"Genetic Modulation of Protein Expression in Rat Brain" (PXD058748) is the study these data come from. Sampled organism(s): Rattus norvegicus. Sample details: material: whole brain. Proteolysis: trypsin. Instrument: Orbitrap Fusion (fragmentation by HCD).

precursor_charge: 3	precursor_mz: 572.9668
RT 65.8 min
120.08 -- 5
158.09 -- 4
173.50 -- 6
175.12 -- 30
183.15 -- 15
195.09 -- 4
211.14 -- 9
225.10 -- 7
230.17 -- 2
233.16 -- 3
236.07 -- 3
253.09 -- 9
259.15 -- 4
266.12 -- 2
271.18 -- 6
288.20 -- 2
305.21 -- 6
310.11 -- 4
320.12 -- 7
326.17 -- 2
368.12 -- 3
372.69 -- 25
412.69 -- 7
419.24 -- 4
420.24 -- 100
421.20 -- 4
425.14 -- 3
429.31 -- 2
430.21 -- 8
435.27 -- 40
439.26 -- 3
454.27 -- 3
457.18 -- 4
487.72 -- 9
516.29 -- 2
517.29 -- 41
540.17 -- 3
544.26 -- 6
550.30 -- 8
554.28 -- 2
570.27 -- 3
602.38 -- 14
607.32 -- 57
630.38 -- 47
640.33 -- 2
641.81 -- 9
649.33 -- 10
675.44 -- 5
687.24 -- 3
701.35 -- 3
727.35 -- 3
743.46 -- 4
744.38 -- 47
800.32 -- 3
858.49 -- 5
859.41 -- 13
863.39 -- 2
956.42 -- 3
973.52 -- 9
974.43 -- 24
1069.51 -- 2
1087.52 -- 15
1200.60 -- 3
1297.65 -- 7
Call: (tmtpro)-DPLLDDHGDFIR
Certainty: 99%
Chemical formula: C70[13C]7H118N18[15N]2O24
Calculated monoisotopic mass: 1715.8803 Da
Matched intensity: 91%
Bonds covered: 11 of 11
Labelled peaks:
y1: 175.12
y2: 288.20
y3: 435.27
y4: 550.30
y5: 607.32
y6: 744.38
y6++: 372.69
y7: 859.41
y7++: 430.21
y8: 974.43
y8++: 487.72
y9: 1087.52
y9++: 544.26
y10: 1200.60
y11: 1297.65
y11++: 649.33
b1: 420.24
b2: 517.29
b3: 630.38
b4: 743.46
b5: 858.49
b6: 973.52
b9++: 641.81
y1-NH3: 158.09
y2-NH3: 271.18
y6-NH3: 727.35
y7-H2O++: 421.20
y8-H2O: 956.42
y9-H2O: 1069.51
y11-H2O++: 640.33
a3: 602.38
int. PL-CO: 183.15
int. HG: 195.09
int. PL: 211.14
int. DH-CO: 225.10
int. DH: 253.09
int. DHG: 310.11
int. GDF: 320.12
int. DDH: 368.12
int. DDHG: 425.14
int. PLLD: 439.26
int. HGDF: 457.18
int. PLLDD: 554.28
Imm-F: 120.08
whole tag: 305.21